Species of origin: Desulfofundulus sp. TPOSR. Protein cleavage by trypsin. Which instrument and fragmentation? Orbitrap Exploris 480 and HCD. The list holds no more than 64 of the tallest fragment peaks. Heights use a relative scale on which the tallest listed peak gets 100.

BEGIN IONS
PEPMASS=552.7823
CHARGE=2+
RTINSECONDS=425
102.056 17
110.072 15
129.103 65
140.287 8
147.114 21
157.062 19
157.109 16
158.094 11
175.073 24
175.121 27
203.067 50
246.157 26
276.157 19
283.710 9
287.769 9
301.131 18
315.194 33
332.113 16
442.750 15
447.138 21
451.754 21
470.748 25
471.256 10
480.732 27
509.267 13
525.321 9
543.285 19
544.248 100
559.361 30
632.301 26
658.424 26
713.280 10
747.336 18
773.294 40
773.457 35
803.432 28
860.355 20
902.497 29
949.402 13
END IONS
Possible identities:
#1 SDEDVNAKVK, 0.99
Molecular formula: C45H77N13O19
Monoisotopic mass: 1103.5459 Da
Share of listed intensity explained: 42%
Source protein: Triosephosphate isomerase (tpiA, A0A1M6C4Q7)
Residues: 105-114
Observed mass: 1103.550 Da
Stretches of unproven order: N6-V9
Fragment annotation:
147.114 → y1
559.361 → y5
658.424 → y6
773.457 → y7
902.497 → y8
451.754 → y8^2
509.267 → y9^2
203.067 → b2
332.113 → b3
447.138 → b4
129.103 → y1-H2O
442.750 → y8-H2O^2
713.280 → b7-H2O
175.073 → a2
102.056 → imm(E)